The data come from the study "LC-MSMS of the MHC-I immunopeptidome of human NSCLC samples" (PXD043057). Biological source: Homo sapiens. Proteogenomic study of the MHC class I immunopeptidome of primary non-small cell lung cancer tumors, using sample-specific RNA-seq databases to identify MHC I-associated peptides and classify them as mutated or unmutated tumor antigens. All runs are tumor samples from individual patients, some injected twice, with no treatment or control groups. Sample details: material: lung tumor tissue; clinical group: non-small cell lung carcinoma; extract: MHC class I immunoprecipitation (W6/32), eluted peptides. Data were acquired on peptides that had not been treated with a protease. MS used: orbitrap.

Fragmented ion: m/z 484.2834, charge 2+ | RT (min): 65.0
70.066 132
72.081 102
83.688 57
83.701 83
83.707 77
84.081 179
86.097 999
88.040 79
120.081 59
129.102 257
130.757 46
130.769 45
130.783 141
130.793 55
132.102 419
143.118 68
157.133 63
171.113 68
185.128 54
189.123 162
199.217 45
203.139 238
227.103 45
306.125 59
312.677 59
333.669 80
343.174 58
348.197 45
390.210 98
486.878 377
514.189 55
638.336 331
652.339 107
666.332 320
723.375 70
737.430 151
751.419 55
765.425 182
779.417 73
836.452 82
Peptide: KHADSILAL, probability 90%
PTMs: none
Molecular formula: C43H74N12O13
Calculated monoisotopic mass: 966.5498 Da
Error: +2.5 ppm
Bond coverage: 3 of 8
Taxon: Homo sapiens
Observed mass: 966.552 Da
Order not fixed by the main ion series: K1-I6
Assignments:
84.081  imm K-NH3
86.097  imm L/I
88.040  imm D
132.102  y1+
185.128  y2-H2O+
203.139  y2+
652.339  b6+
737.430  a7+
765.425  b7+